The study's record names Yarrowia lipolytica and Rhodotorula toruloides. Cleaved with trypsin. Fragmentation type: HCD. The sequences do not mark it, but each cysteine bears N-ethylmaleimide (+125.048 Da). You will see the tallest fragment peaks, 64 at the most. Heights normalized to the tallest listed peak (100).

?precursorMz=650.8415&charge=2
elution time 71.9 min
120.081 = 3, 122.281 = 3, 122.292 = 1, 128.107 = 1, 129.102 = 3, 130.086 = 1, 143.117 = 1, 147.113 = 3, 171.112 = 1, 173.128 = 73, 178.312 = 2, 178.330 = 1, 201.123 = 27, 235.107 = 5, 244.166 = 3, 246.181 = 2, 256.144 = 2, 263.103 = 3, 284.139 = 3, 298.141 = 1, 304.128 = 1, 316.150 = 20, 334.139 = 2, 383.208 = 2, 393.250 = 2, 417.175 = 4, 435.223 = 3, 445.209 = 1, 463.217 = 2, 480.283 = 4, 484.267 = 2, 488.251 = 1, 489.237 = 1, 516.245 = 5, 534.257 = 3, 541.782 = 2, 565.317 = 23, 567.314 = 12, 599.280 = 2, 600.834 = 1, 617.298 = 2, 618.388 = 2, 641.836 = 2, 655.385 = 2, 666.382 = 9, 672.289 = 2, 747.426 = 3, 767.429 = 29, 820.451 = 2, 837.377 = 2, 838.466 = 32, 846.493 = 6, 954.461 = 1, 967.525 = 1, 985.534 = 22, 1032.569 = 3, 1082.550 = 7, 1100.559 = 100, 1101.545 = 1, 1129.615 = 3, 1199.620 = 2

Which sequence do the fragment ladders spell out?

Precursor neutral mass is 1299.668 Da (m/z 650.8415, charge state 2+).

y series from the C-terminal end, starting value H2O + H+ (19.018):
y1 147.113: +128.095 = K
y2 246.181: +99.068 = V
y3 393.250: +147.069 = F
y4 480.283: +87.033 = S
y5 567.314: +87.031 = S
y6 666.382: +99.068 = V
y7 767.429: +101.047 = T
y8 838.466: +71.037 = A
y9 985.534: +147.068 = F
y10 1100.559: +115.025 = D
y11 1199.620: +99.061 = V
Taking the last y ion from MH+ leaves 101.06 = T

b-ion ladder, read starting at the N-terminus, from a single proton (1.007):
b2 201.123: +200.116 = a gap, perhaps L/I + S, or T + V
b3 316.150: +115.027 = D
b4 463.217: +147.067 = F
b5 534.257: +71.040 = A

The peptide matched here is TVDFATVSSFVK; its mass is calculated as 1299.671 Da.

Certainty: 0.99
Peaks accounted for: [(147.113, "y1"), (246.181, "y2"), (393.250, "y3"), (480.283, "y4"), (567.314, "y5"), (666.382, "y6"), (767.429, "y7"), (838.466, "y8"), (985.534, "y9"), (1100.559, "y10"), (1199.620, "y11"), (201.123, "b2"), (316.150, "b3"), (463.217, "b4"), (534.257, "b5"), (129.102, "y1-H2O"), (130.086, "y1-NH3"), (820.451, "y8-H2O"), (967.525, "y9-H2O"), (484.267, "y9-H2O++"), (1082.550, "y10-H2O"), (541.782, "y10-H2O++"), (298.141, "b3-H2O"), (445.209, "b4-H2O"), (516.245, "b5-H2O"), (617.298, "b6-H2O"), (173.128, "a2"), (435.223, "a4"), (641.836, "parent-H2O++"), (235.107, "internal SF"), (263.103, "internal DF"), (334.139, "internal DFA"), (120.081, "imm(F)")]